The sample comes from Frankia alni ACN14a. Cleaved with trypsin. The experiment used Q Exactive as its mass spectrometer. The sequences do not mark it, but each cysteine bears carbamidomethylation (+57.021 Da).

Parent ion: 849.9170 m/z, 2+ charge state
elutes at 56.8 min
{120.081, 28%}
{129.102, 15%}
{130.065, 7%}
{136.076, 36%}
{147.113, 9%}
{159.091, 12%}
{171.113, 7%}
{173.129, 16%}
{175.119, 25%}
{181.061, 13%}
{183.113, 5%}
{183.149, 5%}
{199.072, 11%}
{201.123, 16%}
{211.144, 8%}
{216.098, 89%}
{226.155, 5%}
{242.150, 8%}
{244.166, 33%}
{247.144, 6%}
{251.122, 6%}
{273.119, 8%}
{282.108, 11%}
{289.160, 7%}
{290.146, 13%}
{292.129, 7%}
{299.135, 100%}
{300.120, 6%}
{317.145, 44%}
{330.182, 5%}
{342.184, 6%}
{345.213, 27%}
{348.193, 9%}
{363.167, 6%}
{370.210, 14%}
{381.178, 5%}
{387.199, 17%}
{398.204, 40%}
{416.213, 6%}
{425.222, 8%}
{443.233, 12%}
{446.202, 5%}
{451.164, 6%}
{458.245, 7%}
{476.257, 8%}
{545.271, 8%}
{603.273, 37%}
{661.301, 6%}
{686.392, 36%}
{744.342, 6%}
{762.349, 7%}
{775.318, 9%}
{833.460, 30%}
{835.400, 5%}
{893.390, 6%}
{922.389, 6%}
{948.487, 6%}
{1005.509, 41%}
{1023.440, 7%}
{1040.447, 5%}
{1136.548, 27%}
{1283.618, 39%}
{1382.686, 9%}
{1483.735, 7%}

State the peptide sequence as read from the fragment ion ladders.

For the precursor at m/z 849.9170 in charge state 2+, the neutral mass is 1697.819 Da.

Here is the y series, read from the C-terminus and starting from water plus a proton (19.018):
y1 147.113: +128.095 = K
y2 244.166: +97.053 = P
y3 345.213: +101.047 = T
y4 476.257: +131.044 = M
y6 686.392: +210.135 = a gap, perhaps L/I + P
y7 833.460: +147.068 = F
y8 948.487: +115.027 = D
y9 1005.509: +57.022 = G
y10 1136.548: +131.039 = M
y11 1283.618: +147.070 = F
y12 1382.686: +99.068 = V
y13 1483.735: +101.049 = T
Last y ion to MH+: 215.09 = a gap, perhaps N + T, or Q + S

b-ion ladder, read starting at the N-terminus, from a single proton (1.007):
b2 216.098: +215.091 = a gap, perhaps N + T, or Q + S
b3 317.145: +101.047 = T
b4 416.213: +99.068 = V

Partial sequence: (215.091 Da)TVFMGDF(210.135 Da)MTPK.

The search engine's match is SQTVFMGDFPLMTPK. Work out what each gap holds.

Gap 215.091 -> SQ (215.091)
Gap 210.135 -> PL (210.137)
The peptide's calculated mass is 1697.816 Da.

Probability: 99%
Identified fragments:
m/z 147.113: y1
m/z 244.166: y2
m/z 345.213: y3
m/z 476.257: y4
m/z 686.392: y6
m/z 833.460: y7
m/z 948.487: y8
m/z 1005.509: y9
m/z 1136.548: y10
m/z 1283.618: y11
m/z 1382.686: y12
m/z 1483.735: y13
m/z 216.098: b2
m/z 317.145: b3
m/z 416.213: b4
m/z 129.102: y1-H2O
m/z 226.155: y2-H2O
m/z 458.245: y4-H2O
m/z 199.072: b2-NH3
m/z 299.135: b3-H2O
m/z 300.120: b3-NH3
m/z 398.204: b4-H2O
m/z 545.271: b5-H2O
m/z 173.129: TV-CO internal
m/z 183.113: TV-H2O internal
m/z 183.149: PL-CO internal
m/z 201.123: TV internal
m/z 211.144: PL internal
m/z 247.144: VF internal
m/z 330.182: TVF-H2O internal
m/z 342.184: PLM internal
m/z 348.193: TVF internal
m/z 443.233: PLMT internal
m/z 451.164: FMGD internal
m/z 120.081: imm(F)
Probably mixed in: GAYFDWAGEKWDVTFGDPTDDR, 3+, precursor 850.04. Ions: y1 175.119, y2 290.146, b3 292.129, y5 603.273, y7 775.318, y8 922.389, y9 1023.440